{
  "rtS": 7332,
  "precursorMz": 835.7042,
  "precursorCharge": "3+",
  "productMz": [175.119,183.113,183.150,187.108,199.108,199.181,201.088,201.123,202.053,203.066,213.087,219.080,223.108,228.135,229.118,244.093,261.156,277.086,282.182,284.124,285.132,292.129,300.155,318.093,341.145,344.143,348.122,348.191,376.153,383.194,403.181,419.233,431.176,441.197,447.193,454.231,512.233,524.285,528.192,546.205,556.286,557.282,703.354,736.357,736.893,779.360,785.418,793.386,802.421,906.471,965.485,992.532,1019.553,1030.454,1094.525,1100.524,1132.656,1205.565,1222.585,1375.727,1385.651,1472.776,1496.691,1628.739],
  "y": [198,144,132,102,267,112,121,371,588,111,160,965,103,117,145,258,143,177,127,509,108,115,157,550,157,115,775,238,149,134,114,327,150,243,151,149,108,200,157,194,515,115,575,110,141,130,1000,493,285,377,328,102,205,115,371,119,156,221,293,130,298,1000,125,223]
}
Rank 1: AM(ox)EVSDDIDQYQEYVFHASNK [high]
Calculated monoisotopic mass: 2504.0802 Da
Precursor error: +4.2 ppm
Explained intensity: 43%
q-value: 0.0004
Source protein: Peptidase_M13 domain-containing protein (CELE_F42G10.1, Q09393)
Precursor neutral mass: 2504.091 Da
Residues the ladder does not order: A1-M2, S5-I8, D9-Q10, H17-A18, N20-K21
Fragment annotation:
- 261.156: y2 +NK
- 348.191: y3 +S
- 556.286: y5 +HA
- 703.354: y6 +F
- 802.421: y7 +V
- 965.485: y8 +Y
- 1094.525: y9 +E
- 1222.585: y10 +Q
- 1385.651: y11 +Y
- 1628.739: y13 +DQ
- 219.080: b2 +AM(ox)
- 348.122: b3 +E
- 447.193: b4 +V
- 1205.565: y10-NH3
- 1496.691: y12-NH3
- 284.124: b3-CH4SO
- 383.194: b4-CH4SO
- 318.093: int SDD
- 344.143: int DDI
- 376.153: int M(ox)EV
- 431.176: int EVSD
Likely also present: TPPGGELIIGPDVSYR, 2+, precursor 835.94. Ions: y1 175.119, b2 199.108, y4 524.285, y7 793.386, y8 906.471, y9 1019.553, y13 1375.727, y14 1472.776

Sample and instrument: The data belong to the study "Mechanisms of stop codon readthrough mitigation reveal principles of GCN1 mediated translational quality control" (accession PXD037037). Species listed for the study: Caenorhabditis elegans and Homo sapiens. Enzyme: trypsin. For these measurements the instrument was Q Exactive HF and fragmentation was done by HCD.